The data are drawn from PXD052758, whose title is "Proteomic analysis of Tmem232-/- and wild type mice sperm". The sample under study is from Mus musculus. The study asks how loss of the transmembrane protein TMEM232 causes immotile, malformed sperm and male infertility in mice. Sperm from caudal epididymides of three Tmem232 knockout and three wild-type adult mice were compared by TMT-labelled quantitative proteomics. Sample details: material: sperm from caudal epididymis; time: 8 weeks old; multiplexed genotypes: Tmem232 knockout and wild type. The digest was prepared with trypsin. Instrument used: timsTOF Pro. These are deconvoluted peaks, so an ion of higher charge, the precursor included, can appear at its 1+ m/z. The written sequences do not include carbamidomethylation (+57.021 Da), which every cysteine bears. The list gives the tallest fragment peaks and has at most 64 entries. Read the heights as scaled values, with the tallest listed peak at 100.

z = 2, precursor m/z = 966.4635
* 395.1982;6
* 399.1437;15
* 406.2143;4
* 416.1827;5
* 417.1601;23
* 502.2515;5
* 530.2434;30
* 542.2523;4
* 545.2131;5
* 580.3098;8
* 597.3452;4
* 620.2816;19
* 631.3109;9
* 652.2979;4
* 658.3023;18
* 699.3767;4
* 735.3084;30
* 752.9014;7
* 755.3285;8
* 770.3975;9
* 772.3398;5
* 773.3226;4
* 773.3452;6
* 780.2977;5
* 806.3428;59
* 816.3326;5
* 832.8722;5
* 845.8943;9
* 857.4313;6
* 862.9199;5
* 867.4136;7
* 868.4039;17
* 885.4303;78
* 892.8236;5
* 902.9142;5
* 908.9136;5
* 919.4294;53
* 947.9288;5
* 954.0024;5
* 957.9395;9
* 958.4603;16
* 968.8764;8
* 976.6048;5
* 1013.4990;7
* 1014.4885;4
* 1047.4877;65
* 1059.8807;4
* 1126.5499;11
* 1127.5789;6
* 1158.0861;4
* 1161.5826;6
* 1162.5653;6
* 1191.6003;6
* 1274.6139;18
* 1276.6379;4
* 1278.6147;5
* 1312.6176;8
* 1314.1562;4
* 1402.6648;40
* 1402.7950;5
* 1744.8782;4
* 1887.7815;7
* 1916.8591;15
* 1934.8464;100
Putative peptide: DATEIQNIQIADGDICR (confidence 0.99)
Modifications: only the fixed ones; Monoisotopic mass: 1930.9055 Da; Precursor mass error: +3.6 ppm; Explained intensity: 55%; Protein match: Vacuolar protein sorting-associated protein 26C (Vps26c, O35075); Position in protein: 228-244; Neutral mass: 1930.912 Da; Residues the ladder does not order: D1-E4, G13-R17
Fragment matches: b4 = 417.1601, a5 = 502.2515, b5 = 530.2434, y5 = 620.2816, b6 = 658.3023, y6 = 735.3084, b7 = 772.3398, y7 = 806.3428, a8 = 857.4313, b8-H2O = 867.4136, b8-NH3 = 868.4039, b8 = 885.4303, y8 = 919.4294, parent-NH3 2+ = 957.9395, y9 = 1047.4877, y11 = 1274.6139, y12 = 1402.6648